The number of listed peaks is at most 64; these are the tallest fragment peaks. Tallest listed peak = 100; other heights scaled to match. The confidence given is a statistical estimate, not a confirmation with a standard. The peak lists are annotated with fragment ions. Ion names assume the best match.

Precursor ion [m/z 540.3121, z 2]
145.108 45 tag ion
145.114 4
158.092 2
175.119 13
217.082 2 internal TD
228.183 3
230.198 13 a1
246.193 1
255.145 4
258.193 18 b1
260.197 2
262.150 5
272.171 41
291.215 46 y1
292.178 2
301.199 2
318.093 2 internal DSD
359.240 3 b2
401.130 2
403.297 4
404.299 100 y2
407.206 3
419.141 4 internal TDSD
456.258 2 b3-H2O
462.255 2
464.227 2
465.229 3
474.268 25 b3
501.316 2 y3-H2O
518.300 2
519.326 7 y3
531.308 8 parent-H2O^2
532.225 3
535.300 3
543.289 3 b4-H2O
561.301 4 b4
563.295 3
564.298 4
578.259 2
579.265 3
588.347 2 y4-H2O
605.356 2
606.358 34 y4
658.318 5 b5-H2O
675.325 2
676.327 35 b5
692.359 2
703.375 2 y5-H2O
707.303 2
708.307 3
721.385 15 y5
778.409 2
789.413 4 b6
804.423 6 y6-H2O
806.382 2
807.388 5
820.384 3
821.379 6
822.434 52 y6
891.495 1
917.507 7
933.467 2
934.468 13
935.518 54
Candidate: (itraq4)-ITDSDLK(itraq4) (0.85) / (itraq4)-LTDSDLK(itraq4) (0.15)
I/L variants: identical fragment masses.
Modifications: an iTRAQ 4-plex tag on the N-terminus and an iTRAQ 4-plex tag on K7 | Elemental formula: C41[13C]6H82N10[15N]2O16 | Calculated mass: 1078.6114 Da | Precursor mass error: -1.6 ppm | Cleavages seen: 6 of 6 | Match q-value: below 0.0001 | Measured neutral mass: 1078.610 Da | Residues whose order the peaks leave open: none

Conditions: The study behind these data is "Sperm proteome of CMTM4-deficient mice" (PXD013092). This one is from Mus musculus. Conditions of this sample: material: sperm; itraq mix: Cmtm4 knockout and wild type. The proteins underwent trypsin digestion. Source instrument: Q Exactive.